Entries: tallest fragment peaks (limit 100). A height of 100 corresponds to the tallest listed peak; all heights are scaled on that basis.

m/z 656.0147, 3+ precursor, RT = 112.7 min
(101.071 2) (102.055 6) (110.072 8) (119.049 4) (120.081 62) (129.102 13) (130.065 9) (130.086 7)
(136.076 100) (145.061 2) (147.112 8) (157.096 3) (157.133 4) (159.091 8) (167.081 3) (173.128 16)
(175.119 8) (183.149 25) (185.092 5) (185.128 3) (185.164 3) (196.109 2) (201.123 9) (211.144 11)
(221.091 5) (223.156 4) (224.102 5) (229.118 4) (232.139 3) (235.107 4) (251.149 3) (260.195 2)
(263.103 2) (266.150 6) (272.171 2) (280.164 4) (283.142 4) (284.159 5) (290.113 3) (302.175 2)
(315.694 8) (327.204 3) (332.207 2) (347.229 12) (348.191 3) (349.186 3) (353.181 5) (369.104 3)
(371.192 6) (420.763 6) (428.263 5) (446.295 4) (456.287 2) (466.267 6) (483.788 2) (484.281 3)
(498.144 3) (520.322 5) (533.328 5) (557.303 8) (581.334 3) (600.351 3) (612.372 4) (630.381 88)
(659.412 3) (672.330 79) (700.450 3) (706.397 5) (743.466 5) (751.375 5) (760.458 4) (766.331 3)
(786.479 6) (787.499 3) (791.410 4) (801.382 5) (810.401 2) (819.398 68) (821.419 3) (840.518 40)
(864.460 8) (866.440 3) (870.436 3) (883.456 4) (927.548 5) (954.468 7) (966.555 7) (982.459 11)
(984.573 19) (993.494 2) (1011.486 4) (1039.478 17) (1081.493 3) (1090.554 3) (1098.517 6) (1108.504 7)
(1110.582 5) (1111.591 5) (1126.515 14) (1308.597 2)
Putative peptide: RASLEDFYGSPIPSVSLK, 99%
Modifications: none
Elemental formula: C89H140N22O28
Share of listed intensity explained: 79%
From protein: Adhesion G protein-coupled receptor E5 (Adgre5, Q9Z0M6)
Position in protein: 423-440
Taxon: Mus musculus
Neutral mass: 1965.022 Da
Peak annotations:
immonium Y: 136.08
y6+: 630.38
b6+: 672.33
b7+: 819.40
immonium F: 120.08
y8+: 840.52
PI-CO internal: 183.15
y10+: 984.57
b9+: 1039.48
SL-CO internal: 173.13
b10+: 1126.52
y1-H2O+: 129.10
y3+: 347.23
b8+: 982.46
PI internal: 211.14
SL internal: 201.12
y1+: 147.11
b5+: 557.30
y6++: 315.69
b10-H2O+: 1108.50
a8+: 954.47
y10-H2O+: 966.56
y1-NH3+: 130.09
PSV-H2O internal: 266.15
y8++: 420.76
a10+: 1098.52
PSVS internal: 371.19
immonium E: 102.06
b4+: 428.26
y9+: 927.55
YG internal: 221.09
y5+: 533.33
SP internal: 185.09
b7-H2O+: 801.38
PSV internal: 284.16
y7+: 743.47
DF-CO internal: 235.11
a9+: 1011.49
y4+: 446.30
y6-H2O+: 612.37
SP-H2O internal: 167.08
y10-NH3++: 484.28
SP-CO internal: 157.10
y10-H2O++: 483.79
y2+: 260.20
b15++: 810.40
GS internal: 145.06
DF internal: 263.10

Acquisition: Organism: Mus musculus. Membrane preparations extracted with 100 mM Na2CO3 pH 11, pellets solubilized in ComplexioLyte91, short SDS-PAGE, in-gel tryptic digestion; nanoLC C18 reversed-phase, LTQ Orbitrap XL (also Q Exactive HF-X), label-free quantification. Sample conditions: genotype: wild type; material: spleen; extract: integral membrane fraction (carbonate-extracted); time: adult. Digestion: trypsin.